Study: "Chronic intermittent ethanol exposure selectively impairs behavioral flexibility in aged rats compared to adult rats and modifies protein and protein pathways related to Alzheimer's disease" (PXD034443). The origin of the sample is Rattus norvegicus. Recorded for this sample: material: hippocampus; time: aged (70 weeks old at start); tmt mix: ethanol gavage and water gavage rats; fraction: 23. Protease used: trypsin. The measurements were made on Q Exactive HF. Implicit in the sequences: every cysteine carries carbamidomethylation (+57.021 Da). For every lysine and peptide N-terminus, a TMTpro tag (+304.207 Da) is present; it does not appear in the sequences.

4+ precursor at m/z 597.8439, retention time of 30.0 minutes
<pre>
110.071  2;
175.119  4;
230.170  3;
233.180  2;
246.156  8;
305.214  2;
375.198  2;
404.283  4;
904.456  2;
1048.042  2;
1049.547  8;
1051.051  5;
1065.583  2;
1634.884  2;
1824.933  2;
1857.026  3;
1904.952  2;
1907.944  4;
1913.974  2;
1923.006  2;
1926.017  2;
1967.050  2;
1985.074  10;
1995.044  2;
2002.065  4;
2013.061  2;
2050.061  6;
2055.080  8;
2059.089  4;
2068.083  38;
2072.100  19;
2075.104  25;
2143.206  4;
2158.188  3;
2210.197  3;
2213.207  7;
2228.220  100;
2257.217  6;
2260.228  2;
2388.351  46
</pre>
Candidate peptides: {"VQTEKEEKEEAR": "90%"}
Modifications: only the fixed ones
Formula: C84[13C]21H177N21[15N]6O34
Calculated mass: 2387.3478 Da
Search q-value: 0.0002
From protein: Pre-mRNA processing factor 40 homolog A (Prpf40a, A0A8I5ZVY5)
Organism: Rattus norvegicus
Precursor neutral mass: 2387.346 Da
Residues whose order the peaks leave open: T3-E6, E7-E9
Fragment annotation: parent 2388.351, y11 1985.074, y2 246.156, b10 2143.206, y1 175.119, b1 404.283, y10 1857.026, intact tag 305.214, y6 1065.583, y11-H2O 1967.050, y3 375.198